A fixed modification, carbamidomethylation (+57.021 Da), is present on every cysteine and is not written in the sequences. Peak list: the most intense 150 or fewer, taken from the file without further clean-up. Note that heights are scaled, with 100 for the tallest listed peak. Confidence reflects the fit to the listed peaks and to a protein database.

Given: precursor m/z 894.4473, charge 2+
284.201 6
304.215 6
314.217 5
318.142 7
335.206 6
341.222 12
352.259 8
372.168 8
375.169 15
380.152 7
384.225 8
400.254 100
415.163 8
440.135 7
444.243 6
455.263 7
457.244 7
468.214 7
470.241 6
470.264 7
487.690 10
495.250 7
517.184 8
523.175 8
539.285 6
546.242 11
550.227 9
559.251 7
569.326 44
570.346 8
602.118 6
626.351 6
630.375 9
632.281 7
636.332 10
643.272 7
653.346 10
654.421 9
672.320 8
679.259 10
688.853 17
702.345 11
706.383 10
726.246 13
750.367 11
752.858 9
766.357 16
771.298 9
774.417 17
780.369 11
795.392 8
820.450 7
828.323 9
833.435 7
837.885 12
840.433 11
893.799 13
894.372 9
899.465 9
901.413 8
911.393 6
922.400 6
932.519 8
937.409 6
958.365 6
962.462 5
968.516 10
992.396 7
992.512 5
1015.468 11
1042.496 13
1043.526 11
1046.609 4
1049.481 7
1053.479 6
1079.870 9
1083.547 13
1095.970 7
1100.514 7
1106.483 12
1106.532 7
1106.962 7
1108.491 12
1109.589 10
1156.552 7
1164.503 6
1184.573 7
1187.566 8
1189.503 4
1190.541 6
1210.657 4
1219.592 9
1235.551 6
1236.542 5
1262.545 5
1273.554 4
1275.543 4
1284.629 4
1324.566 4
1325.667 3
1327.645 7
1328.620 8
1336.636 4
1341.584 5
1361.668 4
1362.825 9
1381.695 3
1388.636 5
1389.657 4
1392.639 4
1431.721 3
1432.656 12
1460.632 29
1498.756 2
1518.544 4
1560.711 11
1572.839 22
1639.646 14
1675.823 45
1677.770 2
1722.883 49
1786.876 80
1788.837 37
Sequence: ILGLGDLGCN(+0.98)GM(+15.99)GIPVGK
Confidence: toss-up, 55%
Close rivals: none found
Measured neutral mass: 1786.880 Da
Peak annotations: 400.254 (y4), 569.326 (b6), 774.417 (y8), 1042.496 (y11-CH4SO), 1106.483 (y11), 899.465 (b9), 1219.592 (y12), 752.858 (y15(2+)), 1049.481 (y10), 284.201 (b3), 1388.636 (b14)

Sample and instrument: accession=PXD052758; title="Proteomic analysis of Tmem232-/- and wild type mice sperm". In terms of species, the sample is from Mus musculus. Sample conditions: material: sperm from caudal epididymis; time: 8 weeks old; multiplexed genotypes: Tmem232 knockout and wild type. Enzyme: trypsin. Analysis was carried out on timsTOF Pro. The software merged each recognised isotope cluster into one peak at charge 1.